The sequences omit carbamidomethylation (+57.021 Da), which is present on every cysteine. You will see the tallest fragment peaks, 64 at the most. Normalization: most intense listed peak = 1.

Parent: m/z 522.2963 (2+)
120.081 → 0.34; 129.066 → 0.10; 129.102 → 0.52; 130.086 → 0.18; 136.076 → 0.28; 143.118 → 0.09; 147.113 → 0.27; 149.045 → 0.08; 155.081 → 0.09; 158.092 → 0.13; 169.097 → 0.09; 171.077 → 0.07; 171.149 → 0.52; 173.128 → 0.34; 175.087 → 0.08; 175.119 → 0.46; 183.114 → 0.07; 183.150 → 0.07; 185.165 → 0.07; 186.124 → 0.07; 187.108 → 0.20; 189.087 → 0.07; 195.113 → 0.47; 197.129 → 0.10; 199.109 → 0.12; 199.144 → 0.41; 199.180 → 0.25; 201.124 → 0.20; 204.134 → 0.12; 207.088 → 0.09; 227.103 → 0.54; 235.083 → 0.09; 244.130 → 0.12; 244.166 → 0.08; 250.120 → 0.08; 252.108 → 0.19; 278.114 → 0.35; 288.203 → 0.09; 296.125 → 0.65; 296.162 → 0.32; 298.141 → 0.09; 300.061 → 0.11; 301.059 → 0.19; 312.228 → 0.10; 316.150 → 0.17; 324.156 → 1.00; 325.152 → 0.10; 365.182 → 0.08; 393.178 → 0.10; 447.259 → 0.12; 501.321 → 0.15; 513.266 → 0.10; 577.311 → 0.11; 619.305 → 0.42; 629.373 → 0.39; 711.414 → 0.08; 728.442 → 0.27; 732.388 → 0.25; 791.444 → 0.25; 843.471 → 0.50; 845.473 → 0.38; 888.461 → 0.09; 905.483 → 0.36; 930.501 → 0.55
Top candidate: LSDVQNVLR (confidence 99%)
Molecular formula: C44H78N14O15; Theoretical neutral mass: 1042.5771 Da; Error: +0.9 ppm; Bonds covered: 6 of 8; Source protein: V-type proton ATPase subunit a (VPH1, A0ABP0AWR9); Residues: 296-304; Observed mass: 1042.578 Da; Order not fixed by the main ion series: Q5-V7
Explained peaks: y8 930.501, y7 843.471, y1 175.119, y5 629.373, a2 173.128, y6 728.442, b2 201.124, b3 316.150, y1-NH3 158.092, y2 288.203, b3-H2O 298.141, y6-NH3 711.414, b2-H2O 183.114

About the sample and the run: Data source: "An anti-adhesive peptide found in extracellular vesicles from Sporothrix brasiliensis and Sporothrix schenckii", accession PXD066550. Sample organism: Sporothrix sp. Digestion of the proteins employed trypsin. The mass spectrometer used was Orbitrap Exploris 480, with HCD as the fragmentation method.